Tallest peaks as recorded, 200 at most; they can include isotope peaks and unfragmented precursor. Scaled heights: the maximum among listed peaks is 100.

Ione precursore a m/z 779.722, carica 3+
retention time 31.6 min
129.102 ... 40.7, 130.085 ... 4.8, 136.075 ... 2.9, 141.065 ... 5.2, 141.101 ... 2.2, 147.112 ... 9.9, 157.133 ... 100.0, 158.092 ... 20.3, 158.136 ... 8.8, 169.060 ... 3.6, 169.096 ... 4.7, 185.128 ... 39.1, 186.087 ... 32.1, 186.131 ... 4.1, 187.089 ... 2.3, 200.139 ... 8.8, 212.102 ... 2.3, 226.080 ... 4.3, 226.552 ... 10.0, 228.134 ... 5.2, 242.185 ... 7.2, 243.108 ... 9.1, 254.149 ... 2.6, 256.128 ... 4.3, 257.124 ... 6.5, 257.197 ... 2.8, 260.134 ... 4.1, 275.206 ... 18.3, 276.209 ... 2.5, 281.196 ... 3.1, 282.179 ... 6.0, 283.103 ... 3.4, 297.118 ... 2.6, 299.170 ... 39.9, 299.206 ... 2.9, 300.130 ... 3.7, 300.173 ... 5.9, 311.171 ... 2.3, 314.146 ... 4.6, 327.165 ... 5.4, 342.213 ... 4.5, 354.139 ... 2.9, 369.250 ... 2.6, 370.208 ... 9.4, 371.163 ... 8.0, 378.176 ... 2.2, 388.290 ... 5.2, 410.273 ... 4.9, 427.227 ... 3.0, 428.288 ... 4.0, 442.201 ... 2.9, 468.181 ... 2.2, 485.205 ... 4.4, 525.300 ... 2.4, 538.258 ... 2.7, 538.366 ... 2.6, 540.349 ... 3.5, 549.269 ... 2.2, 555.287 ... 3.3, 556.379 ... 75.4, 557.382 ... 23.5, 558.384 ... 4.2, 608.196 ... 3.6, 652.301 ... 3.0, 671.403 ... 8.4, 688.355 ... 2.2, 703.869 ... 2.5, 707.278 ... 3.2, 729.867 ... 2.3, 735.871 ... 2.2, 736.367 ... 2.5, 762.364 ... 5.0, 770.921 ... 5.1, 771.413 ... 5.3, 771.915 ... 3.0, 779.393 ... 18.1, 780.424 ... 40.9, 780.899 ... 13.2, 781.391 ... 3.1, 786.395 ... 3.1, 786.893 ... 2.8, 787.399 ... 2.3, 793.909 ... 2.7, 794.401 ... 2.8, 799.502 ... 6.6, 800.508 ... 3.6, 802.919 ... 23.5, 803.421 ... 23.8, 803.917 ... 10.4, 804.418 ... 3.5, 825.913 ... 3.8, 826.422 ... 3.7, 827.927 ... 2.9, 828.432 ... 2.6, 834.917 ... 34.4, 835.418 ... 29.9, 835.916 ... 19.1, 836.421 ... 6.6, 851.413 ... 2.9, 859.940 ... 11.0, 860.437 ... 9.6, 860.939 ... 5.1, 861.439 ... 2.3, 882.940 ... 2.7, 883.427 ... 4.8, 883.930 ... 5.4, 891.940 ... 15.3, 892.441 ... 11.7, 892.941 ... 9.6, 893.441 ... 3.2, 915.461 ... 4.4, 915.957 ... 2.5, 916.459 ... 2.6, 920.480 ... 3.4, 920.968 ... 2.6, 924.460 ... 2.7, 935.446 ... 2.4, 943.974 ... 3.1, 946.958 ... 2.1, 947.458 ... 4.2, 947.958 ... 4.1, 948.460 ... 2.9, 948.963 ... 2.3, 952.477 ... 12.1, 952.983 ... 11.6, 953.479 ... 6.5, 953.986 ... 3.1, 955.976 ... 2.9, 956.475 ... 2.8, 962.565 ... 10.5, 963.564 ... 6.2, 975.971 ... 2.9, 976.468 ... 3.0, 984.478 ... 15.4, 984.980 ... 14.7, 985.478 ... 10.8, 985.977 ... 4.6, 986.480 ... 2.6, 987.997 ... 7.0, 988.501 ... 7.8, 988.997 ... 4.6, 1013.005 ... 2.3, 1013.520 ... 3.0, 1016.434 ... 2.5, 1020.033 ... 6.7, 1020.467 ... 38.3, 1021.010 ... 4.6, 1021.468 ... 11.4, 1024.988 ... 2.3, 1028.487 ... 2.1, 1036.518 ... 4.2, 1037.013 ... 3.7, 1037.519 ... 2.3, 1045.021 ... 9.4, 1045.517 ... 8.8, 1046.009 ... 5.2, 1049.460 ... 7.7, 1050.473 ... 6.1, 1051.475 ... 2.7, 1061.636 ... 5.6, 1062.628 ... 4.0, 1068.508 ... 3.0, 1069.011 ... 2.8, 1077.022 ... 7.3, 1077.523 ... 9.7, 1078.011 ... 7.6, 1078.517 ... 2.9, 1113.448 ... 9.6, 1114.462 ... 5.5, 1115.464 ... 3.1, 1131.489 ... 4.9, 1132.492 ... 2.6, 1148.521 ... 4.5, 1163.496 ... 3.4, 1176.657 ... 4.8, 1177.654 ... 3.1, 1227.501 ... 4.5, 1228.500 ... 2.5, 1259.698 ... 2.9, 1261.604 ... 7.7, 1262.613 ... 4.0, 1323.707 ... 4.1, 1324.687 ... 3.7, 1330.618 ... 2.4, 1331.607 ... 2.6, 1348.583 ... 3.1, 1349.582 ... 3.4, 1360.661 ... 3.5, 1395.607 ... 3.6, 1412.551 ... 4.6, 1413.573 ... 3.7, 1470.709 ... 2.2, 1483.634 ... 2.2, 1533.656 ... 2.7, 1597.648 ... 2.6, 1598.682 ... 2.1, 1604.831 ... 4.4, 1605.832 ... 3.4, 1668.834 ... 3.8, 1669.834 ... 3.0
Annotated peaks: 147.112 y1, 275.206 y2, 388.290 y3, 556.379 y5, 671.403 y6, 799.502 y7, 962.565 y8, 1061.636 y9, 1176.657 y10, 1323.707 y11, 735.871 y12^2, 786.395 y13^2, 1668.834 y14, 834.917 y14^2, 891.940 y15^2, 955.976 y16^2, 984.478 y17^2, 1077.022 y19^2, 185.128 b2, 299.170 b3, 370.208 b4, 427.227 b5, 555.287 b6, 129.102 y1-H2O, 130.085 y1-NH3, 257.197 y2-H2O, 1259.698 y11-CH4SO, 703.869 y12-CH4SO^2, 1604.831 y14-CH4SO, 802.919 y14-CH4SO^2, 825.913 y14-H2O^2, 859.940 y15-CH4SO^2, 882.940 y15-H2O^2, 883.427 y15-NH3^2, 946.958 y16-H2O^2, 947.458 y16-NH3^2, 952.477 y17-CH4SO^2, 975.971 y17-NH3^2, 1045.021 y19-CH4SO^2, 1068.508 y19-NH3^2, 538.258 b6-NH3, 652.301 b7-NH3, 157.133 a2, 342.213 a4, 141.101 internal-PA-CO, 158.092 internal-NA-CO, 169.096 internal-PA, 186.087 internal-NA, 200.139 internal-IN-CO, 212.102 internal-NP, 228.134 internal-IN, 242.185 internal-LK, 243.108 internal-QN, 257.124 internal-AGQ, 282.179 internal-PAL, 300.130 internal-GQN, 371.163 internal-NAGQ, 410.273 internal-PALK, 136.075 Y immonium, 158.136 a2 isotope, 186.131 b2 isotope, 187.089 internal-NA isotope, 276.209 y2 isotope, 300.173 b3 isotope, 557.382 y5 isotope, 558.384 y5 2nd isotope, 736.367 y12^2 isotope, 786.893 y13^2 isotope, 787.399 y13^2 2nd isotope, 800.508 y7 isotope, 803.421 y14-CH4SO^2 isotope, 803.917 y14-CH4SO^2 2nd isotope, 804.418 y14-CH4SO^2 3rd isotope, 835.418 y14^2 isotope, 835.916 y14^2 2nd isotope, 836.421 y14^2 3rd isotope, 860.437 y15-CH4SO^2 isotope, 860.939 y15-CH4SO^2 2nd isotope, 861.439 y15-CH4SO^2 3rd isotope, 883.930 y15-NH3^2 isotope, 892.441 y15^2 isotope, 892.941 y15^2 2nd isotope, 893.441 y15^2 3rd isotope, 947.958 y16-NH3^2 isotope, 948.460 y16-NH3^2 2nd isotope, 948.963 y16-NH3^2 3rd isotope, 952.983 y17-CH4SO^2 isotope, 953.479 y17-CH4SO^2 2nd isotope, 953.986 y17-CH4SO^2 3rd isotope, 956.475 y16^2 isotope, 963.564 y8 isotope, 976.468 y17-NH3^2 isotope, 984.980 y17^2 isotope, 985.478 y17^2 2nd isotope, 985.977 y17^2 3rd isotope, 1045.517 y19-CH4SO^2 isotope, 1069.011 y19-NH3^2 isotope, 1077.523 y19^2 isotope, 1177.654 y10 isotope, 1605.832 y14-CH4SO isotope, 1669.834 y14 isotope
Putative peptide: AINAGQNPTM[Oxidation]M[Oxidation]DVYKDPALKK
Conf.: firm
Chemical formula: C100H165N27O33S2
Bonds covered: 18 of 20
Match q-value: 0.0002
Protein: Carbohydrate ABC transporter substrate-binding protein, CUT1 family (Ferpe_0504, H9UAU9)

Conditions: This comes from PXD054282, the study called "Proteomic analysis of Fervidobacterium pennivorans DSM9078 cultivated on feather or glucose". The biological source of the sample is Fervidobacterium pennivorans DSM 9078. Recorded for this sample: strain: DSM 9078; genome: CP003260. Proteins were proteolysed with trypsin. Instrument | Orbitrap Exploris 480.